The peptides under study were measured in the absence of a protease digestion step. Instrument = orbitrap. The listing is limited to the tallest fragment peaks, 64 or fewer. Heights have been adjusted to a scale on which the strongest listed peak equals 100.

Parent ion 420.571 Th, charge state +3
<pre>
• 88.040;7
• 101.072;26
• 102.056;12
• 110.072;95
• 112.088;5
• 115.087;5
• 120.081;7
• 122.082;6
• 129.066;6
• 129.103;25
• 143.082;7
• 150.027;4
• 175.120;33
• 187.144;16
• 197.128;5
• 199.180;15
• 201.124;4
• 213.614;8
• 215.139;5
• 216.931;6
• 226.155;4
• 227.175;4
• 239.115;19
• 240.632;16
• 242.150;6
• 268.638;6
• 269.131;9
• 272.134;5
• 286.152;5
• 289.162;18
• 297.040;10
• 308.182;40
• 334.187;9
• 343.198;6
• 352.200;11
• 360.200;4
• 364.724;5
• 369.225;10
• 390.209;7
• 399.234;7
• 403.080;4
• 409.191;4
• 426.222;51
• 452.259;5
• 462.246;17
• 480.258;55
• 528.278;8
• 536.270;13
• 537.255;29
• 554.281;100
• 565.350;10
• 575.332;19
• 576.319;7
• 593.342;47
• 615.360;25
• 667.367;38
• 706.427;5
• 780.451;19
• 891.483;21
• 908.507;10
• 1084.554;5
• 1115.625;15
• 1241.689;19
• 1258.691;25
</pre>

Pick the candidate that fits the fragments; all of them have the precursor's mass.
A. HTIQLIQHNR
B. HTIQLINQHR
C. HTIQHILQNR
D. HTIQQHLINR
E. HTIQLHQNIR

It is A, HTIQLIQHNR. How many b and y ions does each candidate match? 15 for A, 12 for B, 8 for C, 8 for D and 10 for E.

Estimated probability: 99%
Interpreted peaks:
  554.281 y4
  110.072 imm H
  480.258 b4
  426.222 y3
  593.342 b5
  667.367 y5
  175.120 y1
  537.255 y4-NH3
  101.072 imm Q
  891.483 y7-NH3
  239.115 b2
  780.451 y6
  575.332 b5-H2O
  289.162 y2
  462.246 b4-H2O
  240.632 b4++
  187.144 int. TI-CO
  199.180 int. LI-CO
  536.270 y4-H2O
  352.200 b3
  565.350 a5
  908.507 y7
  334.187 y5++
  269.131 y4-NH3++
  213.614 y3++
  576.319 b5-NH3
  343.198 int. TIQ
  242.150 int. IQ
  112.088 imm R-NH3
  272.134 y2-NH3
  706.427 b6
  215.139 int. TI
  197.128 int. TI-H2O
  409.191 y3-NH3
  227.175 int. LI